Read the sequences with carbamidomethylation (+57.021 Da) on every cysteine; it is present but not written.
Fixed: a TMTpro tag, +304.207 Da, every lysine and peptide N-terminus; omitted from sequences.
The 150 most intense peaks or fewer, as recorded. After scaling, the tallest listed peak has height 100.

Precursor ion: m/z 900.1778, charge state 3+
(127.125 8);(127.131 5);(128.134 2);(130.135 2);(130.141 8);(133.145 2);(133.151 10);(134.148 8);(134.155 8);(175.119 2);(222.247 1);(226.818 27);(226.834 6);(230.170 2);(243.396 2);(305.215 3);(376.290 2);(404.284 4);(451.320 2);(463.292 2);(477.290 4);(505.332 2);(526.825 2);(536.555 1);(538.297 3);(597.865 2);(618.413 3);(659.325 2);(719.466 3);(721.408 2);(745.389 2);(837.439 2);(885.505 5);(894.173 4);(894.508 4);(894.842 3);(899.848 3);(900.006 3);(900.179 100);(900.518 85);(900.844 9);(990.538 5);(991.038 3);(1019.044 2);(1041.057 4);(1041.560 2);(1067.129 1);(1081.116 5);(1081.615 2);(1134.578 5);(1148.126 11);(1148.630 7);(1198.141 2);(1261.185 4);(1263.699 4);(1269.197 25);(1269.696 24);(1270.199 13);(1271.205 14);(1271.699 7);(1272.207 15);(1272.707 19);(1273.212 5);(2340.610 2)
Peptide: VTITPHVAAITRPAEAVEYISR
Confidence: secure, 99%
Elemental formula: C115[13C]7H201N31[15N]2O35
Intensity explained: 61%
Measured neutral mass: 2697.512 Da
Annotation: 175.119 is y1, 538.297 is y4, 837.439 is y7, 1134.578 is y10, 990.538 is y18++, 1041.057 is y19++, 1148.126 is y21++, 404.284 is b1, 505.332 is b2, 618.413 is b3, 719.466 is b4, 477.290 is b6++, 526.825 is b7++, 597.865 is b9++, 1081.116 is b18++, 376.290 is a1, 894.173 is prec-H2O+++, 900.179 is prec+++, 305.215 is tag ion, 127.125 is tag reporter, 127.131 is tag reporter, 128.134 is tag reporter, 130.135 is tag reporter, 130.141 is tag reporter, 133.145 is tag reporter, 133.151 is tag reporter, 134.148 is tag reporter, 134.155 is tag reporter, 894.508 is prec-H2O+++ isotope, 894.842 is prec-H2O+++ 2nd isotope, 900.518 is prec+++ isotope, 991.038 is y18++ isotope, 1041.560 is y19++ isotope, 1081.615 is b18++ isotope, 1148.630 is y21++ isotope

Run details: Digestion protease: trypsin. Spectra were acquired on Orbitrap Fusion Lumos.